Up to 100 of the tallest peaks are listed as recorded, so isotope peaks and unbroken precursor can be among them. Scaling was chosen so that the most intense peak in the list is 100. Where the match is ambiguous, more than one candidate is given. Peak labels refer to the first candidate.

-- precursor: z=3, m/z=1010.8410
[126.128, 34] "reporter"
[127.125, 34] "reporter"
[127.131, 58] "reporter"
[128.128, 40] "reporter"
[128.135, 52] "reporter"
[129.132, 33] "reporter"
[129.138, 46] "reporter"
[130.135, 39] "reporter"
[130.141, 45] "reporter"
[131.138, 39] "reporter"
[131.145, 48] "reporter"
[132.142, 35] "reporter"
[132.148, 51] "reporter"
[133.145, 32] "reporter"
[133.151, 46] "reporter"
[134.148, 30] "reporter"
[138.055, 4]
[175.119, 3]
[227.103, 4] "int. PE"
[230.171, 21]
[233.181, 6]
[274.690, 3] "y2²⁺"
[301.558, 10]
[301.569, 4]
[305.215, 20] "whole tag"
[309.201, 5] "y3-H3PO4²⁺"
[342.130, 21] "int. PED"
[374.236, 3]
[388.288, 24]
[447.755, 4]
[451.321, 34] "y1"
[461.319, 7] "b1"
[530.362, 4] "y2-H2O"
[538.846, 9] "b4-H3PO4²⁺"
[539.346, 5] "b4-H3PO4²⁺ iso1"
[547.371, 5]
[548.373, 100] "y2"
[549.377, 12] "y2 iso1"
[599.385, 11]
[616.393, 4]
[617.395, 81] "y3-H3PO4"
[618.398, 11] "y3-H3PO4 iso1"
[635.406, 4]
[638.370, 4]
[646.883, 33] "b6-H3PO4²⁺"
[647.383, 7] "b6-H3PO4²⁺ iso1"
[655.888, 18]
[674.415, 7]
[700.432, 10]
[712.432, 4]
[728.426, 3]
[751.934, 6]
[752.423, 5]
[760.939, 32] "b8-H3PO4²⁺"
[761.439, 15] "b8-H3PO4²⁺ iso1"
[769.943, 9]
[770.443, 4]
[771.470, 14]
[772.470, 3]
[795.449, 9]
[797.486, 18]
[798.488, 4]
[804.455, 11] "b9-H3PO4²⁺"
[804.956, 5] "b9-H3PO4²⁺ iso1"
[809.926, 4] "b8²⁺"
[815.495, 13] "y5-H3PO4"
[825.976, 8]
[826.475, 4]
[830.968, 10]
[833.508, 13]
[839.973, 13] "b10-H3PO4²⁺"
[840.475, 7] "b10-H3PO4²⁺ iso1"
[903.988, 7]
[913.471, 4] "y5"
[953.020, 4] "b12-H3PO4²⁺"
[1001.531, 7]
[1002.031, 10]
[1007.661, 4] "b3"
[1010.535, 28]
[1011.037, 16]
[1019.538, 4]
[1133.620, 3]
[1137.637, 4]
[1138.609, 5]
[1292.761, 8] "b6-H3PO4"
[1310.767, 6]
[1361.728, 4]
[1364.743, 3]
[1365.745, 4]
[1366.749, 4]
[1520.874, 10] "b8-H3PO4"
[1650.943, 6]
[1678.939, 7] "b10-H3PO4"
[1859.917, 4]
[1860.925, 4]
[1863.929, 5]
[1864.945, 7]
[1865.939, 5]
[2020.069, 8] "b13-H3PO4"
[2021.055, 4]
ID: [+304.2071]-RK[+304.2071]NS[+79.9663]TDLDSAPEDPTS[+79.9663]PK[+304.2071]
Probability: 0.95
Precursor error: +2.7 ppm
Protein: Protein capicua homolog (Cic, Q924A2)
Residues: 2296-2313
Protein's organism: Mus musculus
Neutral mass: 3029.501 Da

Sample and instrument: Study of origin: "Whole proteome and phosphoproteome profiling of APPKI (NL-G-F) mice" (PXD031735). Sample from Mus musculus. Sample details: material: brain. enzyme=trypsin. The instrument was Q Exactive HF, and the fragmentation method was HCD.